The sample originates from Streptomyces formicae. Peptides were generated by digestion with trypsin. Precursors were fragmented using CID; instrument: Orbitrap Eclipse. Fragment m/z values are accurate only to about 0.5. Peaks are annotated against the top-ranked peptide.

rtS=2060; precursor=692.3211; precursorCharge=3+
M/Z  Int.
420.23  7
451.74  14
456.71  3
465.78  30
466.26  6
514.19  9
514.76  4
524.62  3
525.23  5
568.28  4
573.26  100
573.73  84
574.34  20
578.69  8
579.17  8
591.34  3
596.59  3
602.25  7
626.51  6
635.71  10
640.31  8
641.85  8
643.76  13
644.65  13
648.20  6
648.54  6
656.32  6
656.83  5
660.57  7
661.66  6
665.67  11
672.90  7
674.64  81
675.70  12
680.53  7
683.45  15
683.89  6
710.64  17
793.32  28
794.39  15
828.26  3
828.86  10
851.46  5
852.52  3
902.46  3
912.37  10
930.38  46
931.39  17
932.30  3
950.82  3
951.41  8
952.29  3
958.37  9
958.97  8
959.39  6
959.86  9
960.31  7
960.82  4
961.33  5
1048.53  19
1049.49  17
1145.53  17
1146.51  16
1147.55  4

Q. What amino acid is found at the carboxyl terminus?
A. R, arginine.

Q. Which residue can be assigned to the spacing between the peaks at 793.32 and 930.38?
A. The residue mass of histidine (H) is 137.06, which matches the gap of 137.06.

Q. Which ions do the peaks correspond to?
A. y6+ at 602.25 | y9+ +GYE at 951.41 | y10+ +P at 1048.53 | y11+ +P at 1145.53 | y11++ at 573.26 | y12++ +H at 641.85 | y17++ at 828.26 | b1+ +[TMTpro]-D at 420.23 | b6+ at 793.32 | b7+ +H at 930.38 | b7++ at 465.78 | b8++ +P at 514.19 | b10++ +PG at 591.34 | b11++ +Y at 672.90 | b7-H2O+ at 912.37 | b7+ iso1 at 931.39 | y9+ iso1 at 952.29

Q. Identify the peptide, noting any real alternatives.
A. [TMTpro]-DGSGGDHPPGYENAGNAR
Certainty: 0.99